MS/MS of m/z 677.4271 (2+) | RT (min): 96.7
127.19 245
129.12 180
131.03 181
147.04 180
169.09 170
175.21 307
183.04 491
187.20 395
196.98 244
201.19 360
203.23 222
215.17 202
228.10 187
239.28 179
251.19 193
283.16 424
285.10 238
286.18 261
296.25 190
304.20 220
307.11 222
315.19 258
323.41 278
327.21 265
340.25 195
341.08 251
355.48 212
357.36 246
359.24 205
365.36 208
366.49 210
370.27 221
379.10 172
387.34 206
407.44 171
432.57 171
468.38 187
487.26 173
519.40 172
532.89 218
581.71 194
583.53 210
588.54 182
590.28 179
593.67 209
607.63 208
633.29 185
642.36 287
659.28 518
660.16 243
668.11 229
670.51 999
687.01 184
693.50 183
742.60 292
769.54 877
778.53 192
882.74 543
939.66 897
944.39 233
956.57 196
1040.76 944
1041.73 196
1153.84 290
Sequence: VTLTGIVPTALIR
Confidence: 99%
Modifications: none | Precursor error: +0.4 ppm | Intensity explained: 32% | Backbone bonds with an ion: 7 of 12 | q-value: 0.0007 | Precursor neutral mass: 1352.840 Da | Order not shown by the fragments: V1-T2, P8-I12
Fragment annotation:
127.19 245 ?
129.12 180 ?
131.03 181 ?
147.04 180 ?
169.09 170 ?
175.21 307 y1
183.04 491 ?
187.20 395 ?
196.98 244 ?
201.19 360 b2
203.23 222 ?
215.17 202 ?
228.10 187 ?
239.28 179 ?
251.19 193 ?
283.16 424 ?
285.10 238 ?
286.18 261 ?
296.25 190 b3-H2O
304.20 220 ?
307.11 222 ?
315.19 258 ?
323.41 278 ?
327.21 265 ?
340.25 195 ?
341.08 251 ?
355.48 212 ?
357.36 246 ?
359.24 205 ?
365.36 208 ?
366.49 210 ?
370.27 221 ?
379.10 172 ?
387.34 206 a4
407.44 171 ?
432.57 171 ?
468.38 187 ?
487.26 173 ?
519.40 172 ?
532.89 218 ?
581.71 194 ?
583.53 210 ?
588.54 182 ?
590.28 179 ?
593.67 209 ?
607.63 208 ?
633.29 185 ?
642.36 287 ?
659.28 518 ?
660.16 243 ?
668.11 229 ?
670.51 999 y6
687.01 184 ?
693.50 183 ?
742.60 292 ?
769.54 877 y7
778.53 192 ?
882.74 543 y8
939.66 897 y9
944.39 233 ?
956.57 196 ?
1040.76 944 y10
1041.73 196 y10 isotope
1153.84 290 y11

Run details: The digestion used trypsin. Peptides were fragmented with HCD. Fragment tolerance: 0.5 m/z.